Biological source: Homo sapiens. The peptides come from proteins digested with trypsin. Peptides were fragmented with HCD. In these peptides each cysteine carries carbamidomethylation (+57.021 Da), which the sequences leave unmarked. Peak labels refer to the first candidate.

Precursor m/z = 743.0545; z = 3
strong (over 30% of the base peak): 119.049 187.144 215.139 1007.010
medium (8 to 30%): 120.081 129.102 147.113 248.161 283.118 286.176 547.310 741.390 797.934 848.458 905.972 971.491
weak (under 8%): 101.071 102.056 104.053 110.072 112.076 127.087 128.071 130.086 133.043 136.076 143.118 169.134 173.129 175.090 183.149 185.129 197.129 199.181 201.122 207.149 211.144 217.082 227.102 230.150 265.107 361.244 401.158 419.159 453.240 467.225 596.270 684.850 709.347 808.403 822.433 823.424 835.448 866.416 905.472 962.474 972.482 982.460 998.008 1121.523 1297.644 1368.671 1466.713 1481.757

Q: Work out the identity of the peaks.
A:
mz,ion
147.113,y(1) +K
248.161,y(2) +T
361.244,y(3) +L
547.310,y(5) +GE
1297.644,y(11)
684.850,y(12)++ +A
741.390,y(13)++ +L
797.934,y(14)++ +I
848.458,y(15)++ +T
905.972,y(16)++ +D
971.491,y(17)++ +M
1007.010,y(18)++ +A
215.139,b(2) +TL
286.176,b(3) +A
129.102,y(1)-H2O
130.086,y(1)-NH3
230.150,y(2)-H2O
998.008,y(18)-H2O++
197.129,b(2)-H2O
187.144,a(2)
185.129,internal-LA
217.082,internal-DT
419.159,internal-AMDT
102.056,imm. E
104.053,imm. M
120.081,imm. F

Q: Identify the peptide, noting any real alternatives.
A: TLAMDTILANARFFDGELTK
ID confidence: 0.99

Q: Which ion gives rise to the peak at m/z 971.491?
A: m/z 971.491 = y(17)++; the last 17 residues (MDTILANARFFDGELTK), charge 2+.

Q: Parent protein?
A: Glucosamine-6-phosphate deaminase 1 (GNPDA1, P46926), residues 161 to 180.